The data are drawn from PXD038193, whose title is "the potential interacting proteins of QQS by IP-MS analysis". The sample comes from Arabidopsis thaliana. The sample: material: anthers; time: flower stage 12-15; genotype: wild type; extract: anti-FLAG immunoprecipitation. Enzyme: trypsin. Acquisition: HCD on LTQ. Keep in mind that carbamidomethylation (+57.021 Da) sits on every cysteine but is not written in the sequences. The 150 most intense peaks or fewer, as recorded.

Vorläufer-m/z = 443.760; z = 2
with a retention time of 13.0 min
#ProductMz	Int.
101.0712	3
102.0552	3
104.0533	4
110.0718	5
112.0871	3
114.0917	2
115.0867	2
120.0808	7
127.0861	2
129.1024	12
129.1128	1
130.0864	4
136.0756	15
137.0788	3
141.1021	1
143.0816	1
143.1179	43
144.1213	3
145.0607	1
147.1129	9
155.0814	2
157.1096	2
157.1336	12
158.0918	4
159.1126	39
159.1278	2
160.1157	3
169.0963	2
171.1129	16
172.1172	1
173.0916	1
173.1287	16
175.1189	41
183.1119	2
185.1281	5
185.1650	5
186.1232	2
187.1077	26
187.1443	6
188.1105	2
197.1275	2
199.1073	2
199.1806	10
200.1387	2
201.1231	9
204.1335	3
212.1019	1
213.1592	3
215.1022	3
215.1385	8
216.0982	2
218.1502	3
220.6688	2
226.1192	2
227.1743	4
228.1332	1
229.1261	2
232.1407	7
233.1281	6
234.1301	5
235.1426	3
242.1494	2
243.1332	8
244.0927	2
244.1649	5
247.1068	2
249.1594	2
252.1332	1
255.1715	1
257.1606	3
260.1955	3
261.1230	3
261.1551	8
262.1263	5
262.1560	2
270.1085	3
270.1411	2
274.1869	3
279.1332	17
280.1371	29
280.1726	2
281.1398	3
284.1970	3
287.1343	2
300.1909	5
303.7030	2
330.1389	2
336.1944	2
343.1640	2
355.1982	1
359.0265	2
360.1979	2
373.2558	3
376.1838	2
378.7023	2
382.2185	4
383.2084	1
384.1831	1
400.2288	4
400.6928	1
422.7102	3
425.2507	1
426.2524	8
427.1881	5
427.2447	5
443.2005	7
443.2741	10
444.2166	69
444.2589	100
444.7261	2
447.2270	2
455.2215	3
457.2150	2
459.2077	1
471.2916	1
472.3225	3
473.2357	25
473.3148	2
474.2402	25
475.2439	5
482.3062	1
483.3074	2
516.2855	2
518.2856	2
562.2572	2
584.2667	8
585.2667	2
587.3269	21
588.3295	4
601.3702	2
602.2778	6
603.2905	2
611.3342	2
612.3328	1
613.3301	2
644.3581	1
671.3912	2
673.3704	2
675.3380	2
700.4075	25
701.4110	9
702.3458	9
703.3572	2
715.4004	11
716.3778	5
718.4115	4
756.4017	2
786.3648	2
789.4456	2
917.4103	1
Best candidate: SVLLNQGR (prob. 99%)
Monoisotopic mass: 885.5032 Da
Intensity explained: 24%
Backbone bonds with an ion: 6 of 7
Peak identities: 175.1189: y1, 159.1126: a2, 187.1077: b2, 474.2402: y4, 700.4075: y6, 587.3269: y5, 701.4110: y6 iso1, 232.1407: y2, 475.2439: y4 iso1, 300.1909: b3, 588.3295: y5 iso1, 158.0918: y1-NH3, 160.1157: a2 iso1, 101.0712: imm Q, 112.0871: imm R-NH3, 457.2150: y4-NH3, 188.1105: b2 iso1, 360.1979: y3, 157.1096: y1-H2O, 169.0963: b2-H2O, 129.1128: imm R